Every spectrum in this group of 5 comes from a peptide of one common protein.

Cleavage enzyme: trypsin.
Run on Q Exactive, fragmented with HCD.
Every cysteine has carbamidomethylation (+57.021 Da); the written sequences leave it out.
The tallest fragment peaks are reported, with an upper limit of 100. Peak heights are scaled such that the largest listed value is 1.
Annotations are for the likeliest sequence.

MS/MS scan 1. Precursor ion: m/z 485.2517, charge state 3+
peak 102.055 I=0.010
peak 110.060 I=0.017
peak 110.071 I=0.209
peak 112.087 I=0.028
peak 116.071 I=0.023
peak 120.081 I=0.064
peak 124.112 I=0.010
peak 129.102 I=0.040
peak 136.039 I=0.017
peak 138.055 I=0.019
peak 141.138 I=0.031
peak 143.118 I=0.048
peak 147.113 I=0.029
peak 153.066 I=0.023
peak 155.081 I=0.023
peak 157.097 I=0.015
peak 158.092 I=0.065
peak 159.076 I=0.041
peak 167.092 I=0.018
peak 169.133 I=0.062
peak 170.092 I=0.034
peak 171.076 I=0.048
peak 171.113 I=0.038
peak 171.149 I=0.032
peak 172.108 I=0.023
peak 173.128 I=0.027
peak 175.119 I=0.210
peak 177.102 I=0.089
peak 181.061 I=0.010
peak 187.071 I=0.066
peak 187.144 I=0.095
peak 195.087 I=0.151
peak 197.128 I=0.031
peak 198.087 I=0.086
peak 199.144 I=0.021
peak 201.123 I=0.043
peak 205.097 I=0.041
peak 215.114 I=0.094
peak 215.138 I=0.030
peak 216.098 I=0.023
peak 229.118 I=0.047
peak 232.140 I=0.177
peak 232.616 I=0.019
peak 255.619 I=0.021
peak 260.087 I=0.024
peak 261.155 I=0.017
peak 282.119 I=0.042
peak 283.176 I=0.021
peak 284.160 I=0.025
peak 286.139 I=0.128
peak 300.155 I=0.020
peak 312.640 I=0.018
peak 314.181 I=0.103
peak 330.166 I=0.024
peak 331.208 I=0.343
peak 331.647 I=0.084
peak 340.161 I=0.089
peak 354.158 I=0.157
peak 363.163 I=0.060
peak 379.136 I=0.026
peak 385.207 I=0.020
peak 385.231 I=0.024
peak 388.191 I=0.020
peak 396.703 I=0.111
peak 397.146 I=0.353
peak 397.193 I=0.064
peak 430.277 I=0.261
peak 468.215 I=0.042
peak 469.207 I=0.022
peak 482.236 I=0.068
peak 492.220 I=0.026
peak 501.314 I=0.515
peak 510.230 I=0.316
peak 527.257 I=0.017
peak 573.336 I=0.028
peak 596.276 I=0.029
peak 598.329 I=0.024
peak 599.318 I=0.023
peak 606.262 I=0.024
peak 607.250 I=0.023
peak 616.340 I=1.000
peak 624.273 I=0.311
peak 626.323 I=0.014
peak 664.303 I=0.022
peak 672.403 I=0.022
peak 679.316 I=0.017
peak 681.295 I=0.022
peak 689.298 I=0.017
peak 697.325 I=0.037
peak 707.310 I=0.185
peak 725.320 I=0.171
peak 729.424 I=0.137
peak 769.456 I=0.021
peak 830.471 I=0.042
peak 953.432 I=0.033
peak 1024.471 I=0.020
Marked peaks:
y1	175.12
y2	232.14
y3	331.21
y4	430.28
y5	501.31
y6	616.34
y7	729.42
y8	830.47
b2	195.09
b3	282.12
b4	397.15
b5	510.23
b5(2+)	255.62
b6	624.27
b6(2+)	312.64
b7	725.32
b7(2+)	363.16
b9	953.43
b10	1024.47
y1-NH3	158.09
y2-NH3	215.11
y3-NH3	314.18
y6-H2O	598.33
y6-NH3	599.32
b4-H2O	379.14
b5-H2O	492.22
b6-H2O	606.26
b6-NH3	607.25
b7-H2O	707.31
b7-H2O(2+)	354.16
b9-H2O(2+)	468.22
a2	167.09
a5	482.24
a6	596.28
a7	697.33
VG-CO internal	129.10
AV-CO internal	143.12
VG internal	157.10
DA-CO internal	159.08
AV internal	171.11
VV-CO internal	171.15
DA internal	187.07
TL-CO internal	187.14
TL-H2O internal	197.13
NT-H2O internal	198.09
VV internal	199.14
DL-CO internal	201.12
TL internal	215.14
NT internal	216.10
DL internal	229.12
GSD internal	260.09
DAV internal	286.14
LDA internal	300.16
TLD internal	330.17
DAVV internal	385.21
imm. H	110.07
imm. R-NH3	112.09
Ranked matches:
* HGSDLNTLDAVVGR [99%]

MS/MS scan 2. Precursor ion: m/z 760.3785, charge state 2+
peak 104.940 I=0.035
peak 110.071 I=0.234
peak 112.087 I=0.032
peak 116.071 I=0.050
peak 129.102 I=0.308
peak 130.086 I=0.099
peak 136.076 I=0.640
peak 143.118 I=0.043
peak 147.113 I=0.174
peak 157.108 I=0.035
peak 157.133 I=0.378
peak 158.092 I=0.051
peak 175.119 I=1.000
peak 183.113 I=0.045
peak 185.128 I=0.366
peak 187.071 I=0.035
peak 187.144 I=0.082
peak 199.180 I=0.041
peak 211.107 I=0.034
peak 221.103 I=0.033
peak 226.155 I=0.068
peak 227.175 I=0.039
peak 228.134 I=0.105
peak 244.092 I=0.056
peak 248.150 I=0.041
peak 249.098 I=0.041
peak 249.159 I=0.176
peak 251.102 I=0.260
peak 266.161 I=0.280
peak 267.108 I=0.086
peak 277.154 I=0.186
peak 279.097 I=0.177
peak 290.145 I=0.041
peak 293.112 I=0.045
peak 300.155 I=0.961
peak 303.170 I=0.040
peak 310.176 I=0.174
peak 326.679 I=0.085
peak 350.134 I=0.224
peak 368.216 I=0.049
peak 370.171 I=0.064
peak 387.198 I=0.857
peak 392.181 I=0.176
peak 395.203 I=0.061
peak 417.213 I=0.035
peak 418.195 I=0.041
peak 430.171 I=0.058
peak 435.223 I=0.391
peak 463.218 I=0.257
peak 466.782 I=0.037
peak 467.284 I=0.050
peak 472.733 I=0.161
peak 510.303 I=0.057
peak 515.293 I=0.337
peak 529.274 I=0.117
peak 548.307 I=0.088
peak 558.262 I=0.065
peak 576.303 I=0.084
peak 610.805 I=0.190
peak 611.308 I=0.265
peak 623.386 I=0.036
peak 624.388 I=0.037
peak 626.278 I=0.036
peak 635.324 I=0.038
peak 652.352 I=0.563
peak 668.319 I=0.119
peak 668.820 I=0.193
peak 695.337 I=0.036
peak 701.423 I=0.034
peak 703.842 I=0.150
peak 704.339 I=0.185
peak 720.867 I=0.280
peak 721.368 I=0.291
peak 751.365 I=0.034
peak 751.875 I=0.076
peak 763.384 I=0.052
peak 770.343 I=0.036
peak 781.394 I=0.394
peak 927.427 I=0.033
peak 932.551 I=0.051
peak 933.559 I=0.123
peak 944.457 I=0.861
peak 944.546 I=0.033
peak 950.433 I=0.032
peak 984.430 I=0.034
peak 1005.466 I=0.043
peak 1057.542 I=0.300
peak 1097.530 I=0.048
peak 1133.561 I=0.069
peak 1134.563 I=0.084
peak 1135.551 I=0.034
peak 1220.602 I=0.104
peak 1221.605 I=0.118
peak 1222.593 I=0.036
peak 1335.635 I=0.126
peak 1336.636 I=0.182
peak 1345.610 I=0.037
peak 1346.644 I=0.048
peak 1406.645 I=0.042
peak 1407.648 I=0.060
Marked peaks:
y1	175.12
y2	290.15
y3	387.20
y4	515.29
y5	652.35
y6	781.39
y7	944.46
y7(2+)	472.73
y8	1057.54
y8(2+)	529.27
y9	1220.60
y9(2+)	610.81
y10	1335.64
y10(2+)	668.32
y11(2+)	703.84
b2	185.13
b3	300.16
b4	463.22
b5	576.30
b8	1005.47
b9	1133.56
y1-H2O	157.11
y1-NH3	158.09
y3-NH3	370.17
y5-NH3	635.32
y6-H2O	763.38
y7-NH3	927.43
a2	157.13
a4	435.22
a5	548.31
AD internal	187.07
KP internal	226.16
EH-H2O internal	249.10
YL-CO internal	249.16
DY-CO internal	251.10
HK internal	266.16
EH internal	267.11
YL internal	277.15
DY internal	279.10
YE internal	293.11
ADY internal	350.13
DYL internal	392.18
EHK internal	395.20
YEH internal	430.17
imm. H	110.07
imm. R-NH3	112.09
imm. Y	136.08
y9(2+)+i	611.31
y10(2+)+i	668.82
y11(2+)+i	704.34
b9+i	1134.56
y9+i	1221.61
y10+i	1336.64
Ranked matches:
* LADYLYEHKPDR [99%]

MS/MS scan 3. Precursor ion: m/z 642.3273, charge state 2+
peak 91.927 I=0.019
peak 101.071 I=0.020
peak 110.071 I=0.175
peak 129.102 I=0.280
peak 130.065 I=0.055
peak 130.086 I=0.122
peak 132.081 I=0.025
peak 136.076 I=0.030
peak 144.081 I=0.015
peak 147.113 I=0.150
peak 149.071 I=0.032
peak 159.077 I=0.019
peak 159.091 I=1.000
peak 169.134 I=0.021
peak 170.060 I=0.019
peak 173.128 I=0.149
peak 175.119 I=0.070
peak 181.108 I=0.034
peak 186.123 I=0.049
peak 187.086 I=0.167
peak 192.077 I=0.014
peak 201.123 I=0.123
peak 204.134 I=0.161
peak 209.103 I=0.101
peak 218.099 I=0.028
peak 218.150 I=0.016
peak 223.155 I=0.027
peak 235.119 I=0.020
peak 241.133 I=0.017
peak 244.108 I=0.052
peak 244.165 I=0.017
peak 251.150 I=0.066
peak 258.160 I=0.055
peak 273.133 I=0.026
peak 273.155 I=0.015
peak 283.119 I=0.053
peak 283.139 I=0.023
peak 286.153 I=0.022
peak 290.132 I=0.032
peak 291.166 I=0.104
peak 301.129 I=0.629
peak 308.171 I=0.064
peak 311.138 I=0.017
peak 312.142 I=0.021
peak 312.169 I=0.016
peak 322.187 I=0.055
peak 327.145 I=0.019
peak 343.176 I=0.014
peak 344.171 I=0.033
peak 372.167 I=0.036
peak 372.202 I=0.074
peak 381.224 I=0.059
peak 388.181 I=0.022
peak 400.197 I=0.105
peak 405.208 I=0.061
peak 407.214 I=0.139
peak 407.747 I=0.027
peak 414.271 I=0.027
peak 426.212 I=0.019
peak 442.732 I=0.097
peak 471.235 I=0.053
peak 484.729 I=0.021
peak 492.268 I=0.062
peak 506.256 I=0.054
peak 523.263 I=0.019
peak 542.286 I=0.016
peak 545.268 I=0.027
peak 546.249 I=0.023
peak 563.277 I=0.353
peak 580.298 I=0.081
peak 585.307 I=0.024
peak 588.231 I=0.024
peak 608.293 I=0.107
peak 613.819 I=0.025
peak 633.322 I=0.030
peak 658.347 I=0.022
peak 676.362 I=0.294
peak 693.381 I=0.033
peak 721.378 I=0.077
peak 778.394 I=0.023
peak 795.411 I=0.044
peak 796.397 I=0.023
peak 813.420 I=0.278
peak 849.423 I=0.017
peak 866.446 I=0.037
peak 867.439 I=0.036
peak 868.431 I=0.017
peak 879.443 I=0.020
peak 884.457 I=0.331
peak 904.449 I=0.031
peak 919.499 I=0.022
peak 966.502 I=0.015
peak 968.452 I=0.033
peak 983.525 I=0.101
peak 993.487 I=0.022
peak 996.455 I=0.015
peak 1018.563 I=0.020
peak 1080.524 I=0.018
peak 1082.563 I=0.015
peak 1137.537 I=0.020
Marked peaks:
y1	147.11
y2	204.13
y3	291.17
y4	405.21
y5	506.26
y6	563.28
y7	676.36
y8	813.42
y8(2+)	407.21
y9	884.46
y9(2+)	442.73
y10	983.53
y10(2+)	492.27
y11(2+)	585.31
y12(2+)	613.82
b3	301.13
b4	400.20
b5	471.24
b6	608.29
b7	721.38
b8	778.39
b9	879.44
b10	993.49
b11	1080.52
b12	1137.54
y1-H2O	129.10
y1-NH3	130.09
y2-H2O	186.12
y3-H2O	273.16
y4-NH3	388.18
y6-H2O	545.27
y6-NH3	546.25
y7-H2O	658.35
y8-H2O	795.41
y8-NH3	796.40
y9-H2O	866.45
y9-NH3	867.44
y10-NH3	966.50
b3-H2O	283.12
a3	273.13
a4	372.20
a6	580.30
a7	693.38
precursor-H2O(2+)	633.32
GT internal	159.08
AH-CO internal	181.11
AH internal	209.10
HL-CO internal	223.16
GW internal	244.11
HL internal	251.15
WV-CO internal	258.16
WV internal	286.15
VAH internal	308.17
AHL internal	322.19
GWV internal	343.18
imm. H	110.07
imm. W	159.09
Ranked matches:
* GGWVAHLGTNSGK [99%]

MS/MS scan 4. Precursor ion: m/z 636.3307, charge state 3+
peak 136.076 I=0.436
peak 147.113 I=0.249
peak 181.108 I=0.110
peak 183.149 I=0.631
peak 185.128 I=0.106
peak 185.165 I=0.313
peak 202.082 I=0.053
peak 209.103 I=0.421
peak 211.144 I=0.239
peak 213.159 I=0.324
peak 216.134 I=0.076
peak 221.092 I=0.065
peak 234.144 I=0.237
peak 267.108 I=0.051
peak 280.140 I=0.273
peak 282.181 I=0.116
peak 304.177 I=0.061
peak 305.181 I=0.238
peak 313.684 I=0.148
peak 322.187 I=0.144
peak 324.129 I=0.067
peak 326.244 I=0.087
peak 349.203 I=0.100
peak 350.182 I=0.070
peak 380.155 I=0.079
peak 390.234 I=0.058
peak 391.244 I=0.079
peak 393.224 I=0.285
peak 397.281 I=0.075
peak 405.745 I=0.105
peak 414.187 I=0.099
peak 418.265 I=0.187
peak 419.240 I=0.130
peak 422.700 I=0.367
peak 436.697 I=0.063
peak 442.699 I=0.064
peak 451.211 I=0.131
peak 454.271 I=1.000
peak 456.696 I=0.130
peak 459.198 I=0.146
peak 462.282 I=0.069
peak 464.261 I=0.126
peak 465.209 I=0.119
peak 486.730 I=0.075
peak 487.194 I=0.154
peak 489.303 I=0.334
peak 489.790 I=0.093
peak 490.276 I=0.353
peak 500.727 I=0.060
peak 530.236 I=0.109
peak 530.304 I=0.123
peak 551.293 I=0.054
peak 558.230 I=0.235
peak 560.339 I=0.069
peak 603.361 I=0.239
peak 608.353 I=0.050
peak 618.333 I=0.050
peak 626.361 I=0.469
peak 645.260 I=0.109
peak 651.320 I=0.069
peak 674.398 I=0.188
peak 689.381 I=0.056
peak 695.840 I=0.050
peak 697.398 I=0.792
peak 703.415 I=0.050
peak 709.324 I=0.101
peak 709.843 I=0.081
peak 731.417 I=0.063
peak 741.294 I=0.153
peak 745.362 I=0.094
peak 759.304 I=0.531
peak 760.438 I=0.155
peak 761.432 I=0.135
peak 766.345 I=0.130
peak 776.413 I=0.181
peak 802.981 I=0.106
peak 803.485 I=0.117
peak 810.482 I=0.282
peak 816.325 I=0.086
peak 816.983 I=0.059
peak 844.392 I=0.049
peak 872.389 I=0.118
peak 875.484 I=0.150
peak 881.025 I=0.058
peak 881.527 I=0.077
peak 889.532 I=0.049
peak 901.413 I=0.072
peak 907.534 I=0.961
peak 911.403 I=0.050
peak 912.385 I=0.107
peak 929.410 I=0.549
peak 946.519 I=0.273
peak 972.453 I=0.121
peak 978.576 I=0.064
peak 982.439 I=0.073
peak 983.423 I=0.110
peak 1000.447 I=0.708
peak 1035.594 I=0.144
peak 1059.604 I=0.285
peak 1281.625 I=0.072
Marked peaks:
y1	147.11
y2	234.14
y3	305.18
y4	418.27
y5	489.30
y6	626.36
y6(2+)	313.68
y7	697.40
y7(2+)	349.20
y8	810.48
y8(2+)	405.75
y9	907.53
y9(2+)	454.27
y10	978.58
y10(2+)	489.79
y11	1035.59
b2	221.09
b4	487.19
b5	558.23
b6	645.26
b7	759.30
b7(2+)	380.16
b8	872.39
b8(2+)	436.70
b9	929.41
b9(2+)	465.21
b10	1000.45
b10(2+)	500.73
b13	1281.63
b14(2+)	709.84
b15(2+)	745.36
y2-H2O	216.13
y6-H2O	608.35
y9-H2O	889.53
b7-H2O	741.29
b9-H2O	911.40
b9-NH3	912.39
b9-NH3(2+)	456.70
b10-H2O	982.44
b10-NH3	983.42
a4	459.20
a5	530.24
a8	844.39
a9	901.41
a10	972.45
HA-CO internal	181.11
PI-CO internal	183.15
IA internal	185.13
SN internal	202.08
HA internal	209.10
PI internal	211.14
EH internal	267.11
AHA internal	280.14
API internal	282.18
IAH internal	322.19
GEH internal	324.13
IAHA internal	393.22
PIAH internal	419.24
PIAHA internal	490.28
PIAHAI internal	603.36
imm. Y	136.08
Ranked matches:
* YGEHASNLGAPIAHAIASK [99%]

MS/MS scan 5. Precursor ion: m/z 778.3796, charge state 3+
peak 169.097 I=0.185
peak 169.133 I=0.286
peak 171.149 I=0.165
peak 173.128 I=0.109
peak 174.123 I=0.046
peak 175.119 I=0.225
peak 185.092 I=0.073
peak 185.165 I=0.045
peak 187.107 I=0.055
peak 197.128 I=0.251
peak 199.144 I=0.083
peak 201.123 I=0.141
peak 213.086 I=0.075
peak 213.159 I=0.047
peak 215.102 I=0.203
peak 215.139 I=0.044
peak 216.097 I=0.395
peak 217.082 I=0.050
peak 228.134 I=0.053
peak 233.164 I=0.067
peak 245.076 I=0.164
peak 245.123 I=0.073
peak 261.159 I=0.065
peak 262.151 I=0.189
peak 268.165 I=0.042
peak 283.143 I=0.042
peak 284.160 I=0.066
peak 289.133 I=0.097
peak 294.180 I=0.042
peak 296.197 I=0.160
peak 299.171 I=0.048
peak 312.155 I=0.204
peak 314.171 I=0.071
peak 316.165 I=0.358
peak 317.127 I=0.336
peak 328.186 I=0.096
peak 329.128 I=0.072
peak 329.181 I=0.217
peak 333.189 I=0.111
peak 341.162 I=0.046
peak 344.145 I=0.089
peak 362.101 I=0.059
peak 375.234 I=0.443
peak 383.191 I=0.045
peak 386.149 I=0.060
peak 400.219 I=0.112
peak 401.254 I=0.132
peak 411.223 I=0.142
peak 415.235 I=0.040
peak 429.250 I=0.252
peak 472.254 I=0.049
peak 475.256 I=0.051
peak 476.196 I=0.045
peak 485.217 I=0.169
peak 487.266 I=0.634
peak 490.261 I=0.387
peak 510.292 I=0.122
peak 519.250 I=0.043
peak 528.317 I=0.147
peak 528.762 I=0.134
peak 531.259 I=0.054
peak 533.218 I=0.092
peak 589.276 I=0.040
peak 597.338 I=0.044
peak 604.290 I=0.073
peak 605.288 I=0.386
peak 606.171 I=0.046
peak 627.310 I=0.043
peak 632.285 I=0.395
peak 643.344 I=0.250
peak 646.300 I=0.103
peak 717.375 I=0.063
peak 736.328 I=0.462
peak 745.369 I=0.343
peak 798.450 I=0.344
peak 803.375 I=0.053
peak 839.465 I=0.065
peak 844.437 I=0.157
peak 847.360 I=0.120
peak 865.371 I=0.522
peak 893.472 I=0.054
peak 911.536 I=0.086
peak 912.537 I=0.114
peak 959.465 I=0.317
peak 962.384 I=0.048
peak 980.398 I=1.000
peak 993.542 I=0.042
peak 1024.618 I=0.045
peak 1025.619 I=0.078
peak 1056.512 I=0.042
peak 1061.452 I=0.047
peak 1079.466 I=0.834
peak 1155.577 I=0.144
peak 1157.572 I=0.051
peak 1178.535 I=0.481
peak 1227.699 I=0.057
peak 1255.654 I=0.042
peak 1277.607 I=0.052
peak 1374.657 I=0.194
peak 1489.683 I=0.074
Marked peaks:
y1	175.12
y2	262.15
y3	375.23
y4	490.26
y5	605.29
y6	736.33
y7	865.37
y8	980.40
y9	1079.47
y10	1178.54
y11	1277.61
y12	1374.66
y13	1489.68
b3	317.13
b5	485.22
b6	632.29
b7	745.37
b8	844.44
b9	959.47
b10	1056.51
b11	1155.58
y2-NH3	245.12
y4-H2O	472.25
y7-H2O	847.36
y8-H2O	962.38
y9-H2O	1061.45
a3	289.13
a6	604.29
a7	717.38
PA internal	169.10
PV-CO internal	169.13
VV-CO internal	171.15
IS-CO internal	173.13
DP-CO internal	185.09
IV-CO internal	185.17
VD-CO internal	187.11
PV internal	197.13
VV internal	199.14
IS internal	201.12
DP internal	213.09
IV internal	213.16
VD internal	215.10
DE-CO internal	217.08
FI-CO internal	233.16
DE internal	245.08
FI internal	261.16
PVV internal	296.20
VDP internal	312.16
VVD internal	314.17
PAF internal	316.17
IVD internal	328.19
CPA internal	329.13
VDE internal	344.15
MDD internal	362.10
GCPA internal	386.15
VDPV internal	411.22
PAFI internal	429.25
FIVD internal	475.26
CPAF internal	476.20
PVVVD internal	510.29
PAFIV internal	528.32
PAFIVD internal	643.34
Ranked matches:
* VGCPAFIVDPVVVDEMDDISR [99%]
Likely also present: TNLAMLIPTIPGWK/2 at m/z 777.94, with b2 216.10, b3 329.18, y2 333.19, b4 400.22, y4 487.27, b5 531.26, y7 798.45, y8 911.54, y9 1024.62

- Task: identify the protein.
  Probable butyrate kinase (buk, B5Y8N2, Coprothermobacter proteolyticus).

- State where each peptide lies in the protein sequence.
  HGSDLNTLDAVVGR (62-75), YGEHASNLGAPIAHAIASK (102-120), VGCPAFIVDPVVVDEMDDISR (121-141), LADYLYEHKPDR (225-236), GGWVAHLGTNSGK (247-259).

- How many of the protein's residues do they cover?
  The sequence coverage is 79 of 356 residues, equal to 22%.